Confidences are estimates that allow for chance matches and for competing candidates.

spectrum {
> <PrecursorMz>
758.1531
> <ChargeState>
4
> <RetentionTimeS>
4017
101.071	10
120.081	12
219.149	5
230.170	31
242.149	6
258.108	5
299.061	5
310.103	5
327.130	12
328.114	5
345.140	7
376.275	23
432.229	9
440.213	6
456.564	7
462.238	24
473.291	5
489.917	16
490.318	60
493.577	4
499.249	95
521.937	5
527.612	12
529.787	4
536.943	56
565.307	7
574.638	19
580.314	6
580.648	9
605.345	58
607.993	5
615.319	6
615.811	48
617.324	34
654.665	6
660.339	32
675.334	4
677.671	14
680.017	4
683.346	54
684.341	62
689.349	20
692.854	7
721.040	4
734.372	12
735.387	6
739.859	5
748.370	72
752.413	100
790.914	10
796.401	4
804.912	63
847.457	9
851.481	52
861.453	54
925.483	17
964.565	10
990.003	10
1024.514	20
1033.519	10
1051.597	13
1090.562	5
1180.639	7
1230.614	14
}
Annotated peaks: {"y(1) +K[TMT6plex]": 376.275, "y(2) +N": 490.318, "y(3) +D": 605.345, "y(4) +F": 752.413, "y(5) +V": 851.481, "y(6) +L": 964.565, "y(7) +S": 1051.597, "y(8) +E": 1180.639, "b(2) +[TMT6plex]-SN[Deamidated]": 432.229, "b(4) +ID": 660.339, "b(7)(2+) +RLE": 529.787, "b(9) +GD": 1230.614, "b(9)(2+)": 615.811, "b(10)(2+) +H": 684.341, "b(10)(3+)": 456.564, "b(11)(2+) +Q": 748.370, "b(11)(3+)": 499.249, "b(12)(2+) +L": 804.912, "b(12)(3+)": 536.943, "b(13)(2+) +L": 861.453, "b(13)(3+)": 574.638, "b(14)(2+) +Q": 925.483, "b(14)(3+)": 617.324, "b(15)(2+) +E": 990.003, "b(16)(2+) +S": 1033.519, "b(16)(3+)": 689.349, "y(2)-NH3": 473.291, "y(4)-NH3": 735.387, "b(10)-H2O(2+)": 675.334, "b(11)-NH3(2+)": 739.859, "b(12)-NH3(2+)": 796.401, "b(16)-H2O(2+)": 1024.514, "QL internal": 242.149, "QE internal": 258.108, "QES-H2O internal": 327.130, "QES internal": 345.140, "immonium Q": 101.071, "immonium F": 120.081, "cleaved tag": 230.170}
Best candidate: [TMT6plex]-SN[Deamidated]IDRLEGDHQLLQESLVFDNK[TMT6plex]
How sure: very strong
Chemical formula: C126[13C]8H215N33[15N]2O44
Cleavages seen: 16 of 21
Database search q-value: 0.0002
Protein match: Alpha-actinin-3 (Actn3, O88990)
Residues: 696-717
Observed mass: 3028.583 Da
Order not fixed by the main ion series: S1-N2, I3-D4, R5-E7, G8-D9

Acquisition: Species of origin: Mus musculus. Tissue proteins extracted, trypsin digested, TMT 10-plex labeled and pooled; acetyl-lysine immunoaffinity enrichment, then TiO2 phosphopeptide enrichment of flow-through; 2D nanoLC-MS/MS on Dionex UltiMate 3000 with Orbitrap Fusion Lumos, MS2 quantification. The sample: strain: C57BL/6J; material: quadriceps muscle; extract: TiO2 phosphopeptide enrichment (acetyl-lysine flow-through); sex: female; mixed groups: young, aged, aged + Corylin, pooled reference. Cleaved with trypsin. The measurements were made on Orbitrap Fusion Lumos.